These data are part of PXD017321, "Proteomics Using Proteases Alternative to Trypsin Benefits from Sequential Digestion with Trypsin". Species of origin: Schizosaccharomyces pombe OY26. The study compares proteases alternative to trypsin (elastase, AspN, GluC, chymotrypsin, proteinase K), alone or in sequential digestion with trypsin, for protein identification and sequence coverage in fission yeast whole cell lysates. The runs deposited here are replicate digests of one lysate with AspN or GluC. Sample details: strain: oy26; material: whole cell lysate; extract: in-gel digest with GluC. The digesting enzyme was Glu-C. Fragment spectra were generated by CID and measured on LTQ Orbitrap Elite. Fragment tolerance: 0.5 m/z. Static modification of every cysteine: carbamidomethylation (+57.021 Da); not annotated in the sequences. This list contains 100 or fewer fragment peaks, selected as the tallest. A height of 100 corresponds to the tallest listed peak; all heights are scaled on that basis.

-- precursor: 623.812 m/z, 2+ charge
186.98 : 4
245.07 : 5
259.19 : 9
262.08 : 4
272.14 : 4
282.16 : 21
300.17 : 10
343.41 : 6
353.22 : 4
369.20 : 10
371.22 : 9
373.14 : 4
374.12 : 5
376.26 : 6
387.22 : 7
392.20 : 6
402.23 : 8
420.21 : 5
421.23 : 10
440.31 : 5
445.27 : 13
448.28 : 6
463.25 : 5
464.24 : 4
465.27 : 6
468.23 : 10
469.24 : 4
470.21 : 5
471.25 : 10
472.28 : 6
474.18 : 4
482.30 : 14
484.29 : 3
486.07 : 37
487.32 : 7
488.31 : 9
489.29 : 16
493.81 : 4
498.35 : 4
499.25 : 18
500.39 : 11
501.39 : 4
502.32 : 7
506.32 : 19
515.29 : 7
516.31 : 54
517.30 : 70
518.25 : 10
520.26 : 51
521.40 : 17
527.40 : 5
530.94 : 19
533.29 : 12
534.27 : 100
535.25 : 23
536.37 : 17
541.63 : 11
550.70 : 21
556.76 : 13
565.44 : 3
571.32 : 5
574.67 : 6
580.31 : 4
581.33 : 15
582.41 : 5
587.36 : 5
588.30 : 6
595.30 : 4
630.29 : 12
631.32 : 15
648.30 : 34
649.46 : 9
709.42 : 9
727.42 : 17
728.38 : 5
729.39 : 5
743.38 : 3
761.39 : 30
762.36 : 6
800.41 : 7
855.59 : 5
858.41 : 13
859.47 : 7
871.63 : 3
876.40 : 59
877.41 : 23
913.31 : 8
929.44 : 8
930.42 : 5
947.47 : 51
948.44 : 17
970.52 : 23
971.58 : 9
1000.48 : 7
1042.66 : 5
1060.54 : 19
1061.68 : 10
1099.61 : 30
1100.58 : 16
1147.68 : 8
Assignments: 392.20 [y3] | 520.26 [y4] | 648.30 [y5] | 761.39 [y6] | 876.40 [y7] | 947.47 [y8] | 1060.54 [y9] | 530.94 [y9++] | 1147.68 [y10] | 300.17 [b3] | 371.22 [b4] | 727.42 [b7] | 855.59 [b8] | 970.52 [b9] | 1099.61 [b10] | 374.12 [y3-H2O] | 502.32 [y4-H2O] | 630.29 [y5-H2O] | 631.32 [y5-NH3] | 743.38 [y6-H2O] | 858.41 [y7-H2O] | 929.44 [y8-H2O] | 282.16 [b3-H2O] | 353.22 [b4-H2O] | 468.23 [b5-H2O] | 581.33 [b6-H2O] | 709.42 [b7-H2O] | 272.14 [a3] | 571.32 [a6] | 486.07 [b9++ or b5] | 521.40 [y4 13C] | 582.41 [b6-H2O 13C] | 649.46 [y5 13C] | 728.38 [b7 13C] | 762.36 [y6 13C] | 877.41 [y7 13C] | 948.44 [y8 13C] | 971.58 [b9 13C] | 1061.68 [y9 13C] | 1100.58 [b10 13C]
Assignment: VSLADLQKDEE
P(correct): 99%
Chemical formula: C52H87N13O22
Theoretical neutral mass: 1245.6089 Da
Explained intensity: 49%
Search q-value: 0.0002
Order taken from the database: none